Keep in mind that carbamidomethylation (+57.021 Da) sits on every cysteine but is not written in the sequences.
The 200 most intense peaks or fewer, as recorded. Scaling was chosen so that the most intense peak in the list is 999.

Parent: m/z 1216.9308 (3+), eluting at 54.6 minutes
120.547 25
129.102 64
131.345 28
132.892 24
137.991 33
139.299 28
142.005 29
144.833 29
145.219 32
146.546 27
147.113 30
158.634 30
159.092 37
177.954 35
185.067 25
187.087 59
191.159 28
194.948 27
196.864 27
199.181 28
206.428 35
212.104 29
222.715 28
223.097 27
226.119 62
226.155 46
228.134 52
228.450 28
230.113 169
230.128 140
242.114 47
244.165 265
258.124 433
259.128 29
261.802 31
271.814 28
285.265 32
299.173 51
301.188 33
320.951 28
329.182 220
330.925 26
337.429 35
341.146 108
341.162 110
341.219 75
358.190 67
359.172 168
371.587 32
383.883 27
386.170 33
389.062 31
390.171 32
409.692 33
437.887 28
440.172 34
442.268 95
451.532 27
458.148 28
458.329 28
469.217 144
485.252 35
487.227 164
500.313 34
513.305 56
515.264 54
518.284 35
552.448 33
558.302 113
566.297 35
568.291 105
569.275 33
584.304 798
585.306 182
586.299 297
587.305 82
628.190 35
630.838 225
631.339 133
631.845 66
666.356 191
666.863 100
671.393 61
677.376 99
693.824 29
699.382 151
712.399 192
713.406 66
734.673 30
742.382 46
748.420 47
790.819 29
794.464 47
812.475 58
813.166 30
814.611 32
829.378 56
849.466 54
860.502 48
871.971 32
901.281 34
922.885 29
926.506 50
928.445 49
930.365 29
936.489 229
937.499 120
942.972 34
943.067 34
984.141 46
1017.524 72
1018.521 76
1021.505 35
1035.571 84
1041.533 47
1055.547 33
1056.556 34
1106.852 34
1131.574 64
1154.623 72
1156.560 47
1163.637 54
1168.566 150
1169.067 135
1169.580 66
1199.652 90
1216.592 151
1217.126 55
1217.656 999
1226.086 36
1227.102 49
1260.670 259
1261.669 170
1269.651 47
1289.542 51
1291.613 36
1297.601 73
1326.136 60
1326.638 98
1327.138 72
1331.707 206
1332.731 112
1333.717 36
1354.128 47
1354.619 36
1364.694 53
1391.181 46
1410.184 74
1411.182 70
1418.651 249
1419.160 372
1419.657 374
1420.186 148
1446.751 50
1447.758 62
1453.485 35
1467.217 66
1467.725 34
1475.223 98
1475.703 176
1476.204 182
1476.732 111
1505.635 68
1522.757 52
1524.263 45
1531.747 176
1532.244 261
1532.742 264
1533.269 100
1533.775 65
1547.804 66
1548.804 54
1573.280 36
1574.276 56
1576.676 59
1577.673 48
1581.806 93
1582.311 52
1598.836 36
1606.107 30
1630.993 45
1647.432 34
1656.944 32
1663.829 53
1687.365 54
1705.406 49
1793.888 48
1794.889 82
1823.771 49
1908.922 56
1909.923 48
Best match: AWTQVLLGQAEDKAEVDMDTDAPQVSHKPGGEPK as its M+1 isotope [fairly high]
PTMs: none
Elemental formula: C157H247N43O55S
Monoisotopic mass: 3646.7573 Da
Intensity explained: 59%
Cleavages seen: 21 of 33
Precursor neutral mass: 3647.771 Da (M+1 peak)
Residues the ladder does not order: A1-W2, G8-Q9, A10-E11, K13-D19, P29-E32
Fragment annotation: 147.113 y1, 244.165 y2, 584.304 y6, 712.399 y7, 849.466 y8, 936.489 y9, 1035.571 y10, 518.284 y10^2, 1163.637 y11, 1260.670 y12, 630.838 y12^2, 1331.707 y13, 666.356 y13^2, 1446.751 y14, 1547.804 y15, 1168.566 y22^2, 1226.086 y23^2, 1326.136 y25^2, 1418.651 y27^2, 1475.223 y28^2, 1531.747 y29^2, 258.124 b2, 359.172 b3, 487.227 b4, 586.299 b5, 699.382 b6, 812.475 b7, 129.102 y1-18, 226.155 y2-18, 566.297 y6-18, 1018.521 y10-17, 1522.757 y29-18^2, 341.162 b3-18, 469.217 b4-18, 568.291 b5-18, 569.275 b5-17, 794.464 b7-18, 230.128 a2, 558.302 a5, 1216.592 precursor^3, 212.104 PGG internal, 226.119 PQ internal, 228.134 QV internal, 230.113 TQ internal, 299.173 LGQ internal, 329.182 TQV internal, 341.146 PGGE internal, 341.219 QVL internal, 386.170 GQAE internal, 442.268 TQVL internal, 515.264 WTQV internal, 677.376 PQVSHK internal, 159.092 immonium W, 259.128 b2 isotope, 585.306 y6 isotope, 587.305 b5 isotope, 631.339 y12^2 isotope, 631.845 y12^2 2nd isotope, 666.863 y13^2 isotope, 713.406 y7 isotope, 937.499 y9 isotope, 1169.067 y22^2 isotope, 1261.669 y12 isotope, 1326.638 y25^2 isotope, 1327.138 y25^2 2nd isotope, 1419.160 y27^2 isotope, 1419.657 y27^2 2nd isotope, 1447.758 y14 isotope, 1532.244 y29^2 isotope, 1532.742 y29^2 2nd isotope, 1548.804 y15 isotope

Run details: The sample was obtained from Homo sapiens. Recorded for this sample: clinical group: histologically normal; time: adult; material: monocytes; extract: basic reversed-phase peptide fractionation; method: basic reversed-phase fractionation, LTQ Orbitrap Elite; fraction: 15. Cleaved with trypsin. Fragmentation mode: HCD.